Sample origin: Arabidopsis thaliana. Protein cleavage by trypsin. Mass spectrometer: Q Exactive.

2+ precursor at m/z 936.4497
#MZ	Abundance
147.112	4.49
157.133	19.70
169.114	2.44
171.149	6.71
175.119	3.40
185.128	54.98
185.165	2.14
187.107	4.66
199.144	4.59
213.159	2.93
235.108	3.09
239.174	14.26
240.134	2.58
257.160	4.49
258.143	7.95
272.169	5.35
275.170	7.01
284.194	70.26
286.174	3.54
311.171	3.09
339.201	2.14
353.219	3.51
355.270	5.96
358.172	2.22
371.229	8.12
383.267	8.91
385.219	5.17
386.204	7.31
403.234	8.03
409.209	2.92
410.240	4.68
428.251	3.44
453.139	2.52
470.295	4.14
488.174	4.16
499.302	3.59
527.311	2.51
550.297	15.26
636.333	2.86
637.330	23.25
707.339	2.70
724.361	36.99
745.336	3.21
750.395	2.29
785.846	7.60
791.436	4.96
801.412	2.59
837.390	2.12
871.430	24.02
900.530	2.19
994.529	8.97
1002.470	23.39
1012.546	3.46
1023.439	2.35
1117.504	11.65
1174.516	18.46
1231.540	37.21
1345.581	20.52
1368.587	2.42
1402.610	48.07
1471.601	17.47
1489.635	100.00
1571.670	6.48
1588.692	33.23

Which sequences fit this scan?
#1 ALVVSGNGGDMFSSFQQK | 0.99

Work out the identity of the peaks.
- y1, 147.112
- y2, 275.170
- y3, 403.234
- y4, 550.297
- y5, 637.330
- y6, 724.361
- y7, 871.430
- y8, 1002.470
- y9, 1117.504
- y10, 1174.516
- y11, 1231.540
- y12, 1345.581
- y13, 1402.610
- y14, 1489.635
- y15, 1588.692
- b2, 185.128
- b3, 284.194
- b4, 383.267
- b5, 470.295
- b6, 527.311
- y2-H2O, 257.160
- y2-NH3, 258.143
- y3-H2O, 385.219
- y3-NH3, 386.204
- y6-NH3, 707.339
- y15-NH3, 1571.670
- y15-H2O^2, 785.846
- a2, 157.133
- a4, 355.270
- int VV-CO, 171.149
- int LV-CO, 185.165
- int VS, 187.107
- int VV, 199.144
- int LV, 213.159
- int FS, 235.108
- int VVS, 286.174
- int VSGN, 358.172

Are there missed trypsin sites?
Missed cleavages: none.

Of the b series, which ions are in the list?
b2, b3, b4, b5 and b6.